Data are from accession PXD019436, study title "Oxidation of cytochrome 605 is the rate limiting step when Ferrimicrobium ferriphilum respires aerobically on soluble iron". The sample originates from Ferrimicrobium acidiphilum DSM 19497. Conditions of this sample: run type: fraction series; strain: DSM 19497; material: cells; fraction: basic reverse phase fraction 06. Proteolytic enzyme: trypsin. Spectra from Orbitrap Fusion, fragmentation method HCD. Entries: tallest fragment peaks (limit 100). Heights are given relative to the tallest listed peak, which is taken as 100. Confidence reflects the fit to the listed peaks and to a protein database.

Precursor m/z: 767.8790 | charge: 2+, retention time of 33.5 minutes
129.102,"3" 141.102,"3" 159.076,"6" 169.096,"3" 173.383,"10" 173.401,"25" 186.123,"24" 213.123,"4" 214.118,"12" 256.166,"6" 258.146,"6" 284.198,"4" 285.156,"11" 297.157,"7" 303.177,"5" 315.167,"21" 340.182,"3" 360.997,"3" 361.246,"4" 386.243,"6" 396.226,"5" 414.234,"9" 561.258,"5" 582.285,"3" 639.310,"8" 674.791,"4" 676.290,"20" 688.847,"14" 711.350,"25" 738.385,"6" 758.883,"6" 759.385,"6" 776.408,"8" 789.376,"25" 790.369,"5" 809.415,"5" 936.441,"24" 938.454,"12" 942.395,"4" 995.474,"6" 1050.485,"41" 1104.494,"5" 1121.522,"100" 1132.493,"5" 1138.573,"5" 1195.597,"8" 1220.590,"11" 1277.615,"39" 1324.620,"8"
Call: SAVGVANFIDEEGAR [confident]
Modifications: none | Precursor error: +0.7 ppm | Explained intensity: 63% | Bond coverage: 10 of 14 | Taxon: Ferrimicrobium acidiphilum
Identified fragments:
m/z 1121.522: y(10)
m/z 1050.485: y(9)
m/z 1277.615: y(12)
m/z 789.376: y(7)
m/z 936.441: y(8)
m/z 315.167: b(4)
m/z 676.290: y(6)
m/z 688.847: y(13)^2
m/z 285.156: int. VAN
m/z 1220.590: y(11)
m/z 414.234: b(5)
m/z 639.310: y(12)^2
m/z 297.157: b(4)-H2O
m/z 258.146: b(3)
m/z 159.076: b(2)
m/z 256.166: int. VGV
m/z 561.258: y(5)
m/z 303.177: y(3)
m/z 396.226: b(5)-H2O
m/z 1104.494: y(10)-NH3
m/z 582.285: b(7)-NH3
Apparently also in the isolation window: LPEGSIEAAYLESR (2+), giving y(7) 809.415, y(8) 938.454, y(10) 1138.573, y(11) 1195.597